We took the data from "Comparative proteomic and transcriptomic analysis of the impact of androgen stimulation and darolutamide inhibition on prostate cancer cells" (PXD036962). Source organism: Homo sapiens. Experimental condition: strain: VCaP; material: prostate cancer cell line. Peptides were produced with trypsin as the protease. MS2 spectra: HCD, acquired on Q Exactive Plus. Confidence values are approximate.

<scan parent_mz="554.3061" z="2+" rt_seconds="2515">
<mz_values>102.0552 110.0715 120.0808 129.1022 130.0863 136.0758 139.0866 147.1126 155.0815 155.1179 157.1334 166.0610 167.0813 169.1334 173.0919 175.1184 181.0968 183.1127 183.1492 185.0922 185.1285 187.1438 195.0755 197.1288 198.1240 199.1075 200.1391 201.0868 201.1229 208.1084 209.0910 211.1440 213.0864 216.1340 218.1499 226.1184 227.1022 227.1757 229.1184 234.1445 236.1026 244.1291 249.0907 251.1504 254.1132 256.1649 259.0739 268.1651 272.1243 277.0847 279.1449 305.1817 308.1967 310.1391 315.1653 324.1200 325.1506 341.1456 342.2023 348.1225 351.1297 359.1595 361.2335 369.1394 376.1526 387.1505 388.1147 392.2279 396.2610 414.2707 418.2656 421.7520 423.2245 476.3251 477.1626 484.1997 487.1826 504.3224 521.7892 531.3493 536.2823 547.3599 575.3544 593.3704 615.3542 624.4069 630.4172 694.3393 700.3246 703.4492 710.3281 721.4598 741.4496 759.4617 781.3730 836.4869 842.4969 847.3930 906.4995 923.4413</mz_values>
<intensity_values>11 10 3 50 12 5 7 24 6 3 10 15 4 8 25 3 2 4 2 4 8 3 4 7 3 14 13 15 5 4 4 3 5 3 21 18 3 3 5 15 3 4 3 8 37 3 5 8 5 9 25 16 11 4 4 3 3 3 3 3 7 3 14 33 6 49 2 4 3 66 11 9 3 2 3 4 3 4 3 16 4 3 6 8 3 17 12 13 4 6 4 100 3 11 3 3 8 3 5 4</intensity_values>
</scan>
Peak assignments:
147.1126: y1
218.1499: y2
414.2707: y4
624.4069: y6
721.4598: y7
361.2335: y7(2+)
836.4869: y8
272.1243: b2
387.1505: b3
484.1997: b4
694.3393: b6
129.1022: y1-18
130.0863: y1-17
200.1391: y2-18
201.1229: y2-17
396.2610: y4-18
254.1132: b2-18
369.1394: b3-18
244.1291: a2
359.1595: a3
169.1334: internal PV-28
183.1492: internal PI-28
185.0922: internal DP-28
197.1288: internal PV
211.1440: internal PI
213.0864: internal DP
268.1651: internal PVA
308.1967: internal PPI
310.1391: internal DPP
423.2245: internal DPPI
575.3544: internal PPIPVA
Likeliest peptide: [Formyl]-DKDPPIPVAK, probability 0.90
Calculated mass: 1106.5972 Da
Precursor mass error: +0.4 ppm
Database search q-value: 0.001
Species: Homo sapiens
Measured neutral mass: 1106.598 Da
Order not shown by the fragments: D1-K2, P5-I6, P7-V8